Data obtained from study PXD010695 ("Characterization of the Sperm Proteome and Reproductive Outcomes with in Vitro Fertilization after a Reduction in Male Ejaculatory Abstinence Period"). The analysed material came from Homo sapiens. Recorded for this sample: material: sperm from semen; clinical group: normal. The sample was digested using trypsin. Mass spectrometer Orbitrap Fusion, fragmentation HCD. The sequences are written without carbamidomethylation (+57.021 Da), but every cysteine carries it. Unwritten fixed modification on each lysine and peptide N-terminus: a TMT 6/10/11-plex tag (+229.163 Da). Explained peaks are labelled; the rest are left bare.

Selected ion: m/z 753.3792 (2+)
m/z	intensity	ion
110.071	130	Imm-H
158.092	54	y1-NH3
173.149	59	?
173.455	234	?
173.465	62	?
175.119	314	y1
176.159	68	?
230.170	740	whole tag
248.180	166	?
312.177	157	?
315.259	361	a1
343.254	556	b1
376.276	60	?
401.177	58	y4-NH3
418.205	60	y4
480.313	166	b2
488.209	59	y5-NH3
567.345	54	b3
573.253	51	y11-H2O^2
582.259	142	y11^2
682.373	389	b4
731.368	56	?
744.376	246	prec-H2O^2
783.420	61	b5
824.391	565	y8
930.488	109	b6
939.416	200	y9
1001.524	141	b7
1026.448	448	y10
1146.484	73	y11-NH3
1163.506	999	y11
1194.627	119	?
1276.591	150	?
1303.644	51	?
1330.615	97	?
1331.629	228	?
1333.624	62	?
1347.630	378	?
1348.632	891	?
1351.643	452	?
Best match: IHSDTFASGGER [almost certain, 99%]
Modified residues: only the fixed ones
Molecular formula: C61[13C]4H101N18[15N]O22
Monoisotopic mass: 1504.7473 Da
Precursor mass error: -2.3 ppm
Matched intensity: 65%
Bonds covered: 9 of 11
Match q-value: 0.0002
Protein match: TGF-beta-activated kinase 1 and MAP3K7-binding protein 1 (TAB1, Q15750)
Taxon: Homo sapiens
Residues the ladder does not order: G9-E11